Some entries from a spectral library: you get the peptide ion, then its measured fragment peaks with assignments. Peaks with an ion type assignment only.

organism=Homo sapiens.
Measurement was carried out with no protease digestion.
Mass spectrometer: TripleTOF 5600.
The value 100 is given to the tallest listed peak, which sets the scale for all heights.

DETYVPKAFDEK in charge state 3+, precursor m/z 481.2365
136.076, 20 "immonium Y"
217.087, 100 "a2"
245.081, 59 "b2"
258.153, 48 "y2-H2O"
276.158, 41 "y2"
297.196, 11 "int(PKA)"
364.187, 9 "int(TYV)"
391.178, 15 "y3"
417.728, 37 "y7 2+"
538.250, 9 "y4"
548.783, 8 "y9 2+"
559.286, 20 "int(PKAFD)"
599.313, 76 "y10 2+"
609.290, 34 "y5"
737.378, 10 "y6"
834.444, 83 "y7"
933.510, 22 "y8"
1096.568, 21 "y9"
1197.617, 11 "y10"
Estimated confidence: 99%